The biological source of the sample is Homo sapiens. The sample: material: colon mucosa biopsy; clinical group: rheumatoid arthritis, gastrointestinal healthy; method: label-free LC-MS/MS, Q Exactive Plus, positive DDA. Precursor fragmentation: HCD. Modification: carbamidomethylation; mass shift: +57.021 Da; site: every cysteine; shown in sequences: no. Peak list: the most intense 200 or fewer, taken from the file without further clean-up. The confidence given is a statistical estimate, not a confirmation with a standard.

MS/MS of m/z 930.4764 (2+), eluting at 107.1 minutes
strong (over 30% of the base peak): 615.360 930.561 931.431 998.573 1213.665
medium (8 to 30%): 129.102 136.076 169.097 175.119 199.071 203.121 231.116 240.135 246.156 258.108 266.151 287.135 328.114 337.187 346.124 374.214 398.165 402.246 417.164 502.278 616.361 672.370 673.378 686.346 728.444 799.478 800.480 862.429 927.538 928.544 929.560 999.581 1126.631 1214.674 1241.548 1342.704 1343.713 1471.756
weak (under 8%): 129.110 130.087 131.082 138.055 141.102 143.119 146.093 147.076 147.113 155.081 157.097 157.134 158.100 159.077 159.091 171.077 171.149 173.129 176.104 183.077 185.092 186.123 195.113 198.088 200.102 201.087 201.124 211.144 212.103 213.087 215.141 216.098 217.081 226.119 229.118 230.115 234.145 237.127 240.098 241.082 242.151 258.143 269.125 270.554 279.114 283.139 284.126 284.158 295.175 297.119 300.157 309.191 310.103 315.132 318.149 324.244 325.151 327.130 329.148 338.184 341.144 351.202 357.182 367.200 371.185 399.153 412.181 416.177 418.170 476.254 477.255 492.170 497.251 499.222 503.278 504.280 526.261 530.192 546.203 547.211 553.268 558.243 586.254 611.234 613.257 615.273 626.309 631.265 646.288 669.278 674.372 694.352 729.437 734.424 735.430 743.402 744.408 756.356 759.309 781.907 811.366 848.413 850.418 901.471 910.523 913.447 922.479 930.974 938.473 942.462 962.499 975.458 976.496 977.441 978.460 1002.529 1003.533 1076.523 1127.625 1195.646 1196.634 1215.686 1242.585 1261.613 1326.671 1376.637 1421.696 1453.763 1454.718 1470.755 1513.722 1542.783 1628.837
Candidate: MVSAQESQAQAILQQAR with an M+1 precursor (90%)
PTMs: none; Molecular formula: C76H131N25O27S; Monoisotopic mass: 1857.9367 Da; Bond coverage: 15 of 16; Taxon: Homo sapiens; Precursor neutral mass: 1858.938 Da (M+1 peak); Order taken from the database: M1-V2
Fragment annotation:
1213.665	y11
998.573	y9
615.360	y5
927.538	y8
1342.704	y12
203.121	a2
1214.674	y11 iso1
799.478	y7
999.581	y9 iso1
175.119	y1
502.278	y4
1343.713	y12 iso1
728.444	y6
1126.631	y10
928.544	y8 iso1
616.361	y5 iso1
231.116	b2
800.480	y7 iso1
374.214	y3
240.135	internal VSA-H2O
287.135	internal SAQ
258.108	internal QE
1471.756	y13 iso1
246.156	y2
199.071	internal ES-H2O
416.177	internal SAQE
318.149	b3
159.077	internal SA
1127.625	y10 iso1
646.288	b6
1470.755	y13
1628.837	y15
1196.634	y11-NH3
503.278	y4 iso1
240.098	internal QE-H2O
1215.686	y11 iso2
1195.646	y11-H2O
217.081	internal ES
198.088	internal SQ-H2O
216.098	internal SQ
200.102	internal AQ
504.280	y4 iso2
131.082	internal SA-CO
329.148	internal AQE
242.151	internal LQ
230.115	internal QE-CO
269.125	internal SAQ-H2O
258.143	internal VSA